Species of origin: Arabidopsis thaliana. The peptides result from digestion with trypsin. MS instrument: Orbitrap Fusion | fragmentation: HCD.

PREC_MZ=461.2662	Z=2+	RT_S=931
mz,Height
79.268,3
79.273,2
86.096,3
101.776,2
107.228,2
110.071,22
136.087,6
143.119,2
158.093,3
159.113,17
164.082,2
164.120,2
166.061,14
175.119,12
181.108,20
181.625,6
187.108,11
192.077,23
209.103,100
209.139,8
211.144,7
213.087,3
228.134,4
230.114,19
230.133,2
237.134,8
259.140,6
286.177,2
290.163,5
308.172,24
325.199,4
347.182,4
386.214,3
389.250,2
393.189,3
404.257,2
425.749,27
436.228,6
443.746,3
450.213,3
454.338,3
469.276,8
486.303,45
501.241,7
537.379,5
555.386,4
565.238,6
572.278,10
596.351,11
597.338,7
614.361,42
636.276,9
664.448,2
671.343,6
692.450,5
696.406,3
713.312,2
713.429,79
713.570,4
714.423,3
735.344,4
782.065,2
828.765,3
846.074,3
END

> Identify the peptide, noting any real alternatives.
* AHVQPITR: near certain

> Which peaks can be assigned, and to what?
immonium L/I	86.096
immonium H	110.071
y(1)-NH3	158.093
y(1)	175.119
a(2)	181.108
b(2)	209.103
int. HV-CO	209.139
int. PI	211.144
int. VQ	228.134
int. HV	237.134
y(2)-NH3	259.140
b(3)-H2O	290.163
b(3)	308.172
y(3)	389.250
y(7) 2+	425.749
b(4)	436.228
y(4)-NH3	469.276
y(4)	486.303
y(5)-H2O	596.351
y(5)-NH3	597.338
y(5)	614.361
y(6)-NH3	696.406
y(6)	713.429

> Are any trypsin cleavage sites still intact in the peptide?
The peptide contains none.

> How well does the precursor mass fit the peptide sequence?
Taking 461.2669 as the calculated m/z, the error equals -1.5 ppm.